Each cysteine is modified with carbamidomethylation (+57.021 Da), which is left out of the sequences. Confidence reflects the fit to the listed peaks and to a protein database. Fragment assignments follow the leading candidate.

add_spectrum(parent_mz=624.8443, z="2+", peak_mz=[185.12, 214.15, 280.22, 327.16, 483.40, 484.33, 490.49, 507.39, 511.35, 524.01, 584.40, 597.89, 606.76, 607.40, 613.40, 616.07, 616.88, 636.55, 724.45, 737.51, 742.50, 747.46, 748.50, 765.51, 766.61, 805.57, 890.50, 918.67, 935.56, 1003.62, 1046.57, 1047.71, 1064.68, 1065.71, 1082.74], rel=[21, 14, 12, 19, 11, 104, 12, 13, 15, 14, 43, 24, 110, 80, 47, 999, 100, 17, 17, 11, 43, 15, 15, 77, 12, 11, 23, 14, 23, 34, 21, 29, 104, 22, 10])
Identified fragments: y1 +R(+10.01) (185.12); y4 +GLE (484.33); y5 +E (613.40); y6 +E (742.50); b4 (507.39); b6 +EE (765.51); b8 +GL (935.56); b9 +E (1064.68); y6-18 (724.45); y7-18 (890.50); y8-18 (1003.62); b6-18 (747.46); b9-18 (1046.57); b9-17 (1047.71); precursor-18^2 (616.07); b6+i (766.61); b9+i (1065.71)
Peptide call: QVIR(+10.01)EEGLER(+10.01)
Assignment confidence: 0.99
Monoisotopic mass: 1247.6737 Da | Precursor mass error: +0.3 ppm | Cleavages seen: 5 of 9 | Order not fixed by the main ion series: Q1-R4, G7-L8

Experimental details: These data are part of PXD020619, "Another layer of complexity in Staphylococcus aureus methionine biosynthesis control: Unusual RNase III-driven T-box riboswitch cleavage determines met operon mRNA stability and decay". Derived from Staphylococcus aureus subsp. aureus str. Newman. Recorded for this sample: strain: Newman; material: cells; medium: chemically defined medium without methionine; treatment: methionine addition after methionine deprivation; dose: 10 mM methionine. Protein cleavage by trypsin. Fragment masses are of low resolution, good to about 0.5 m/z.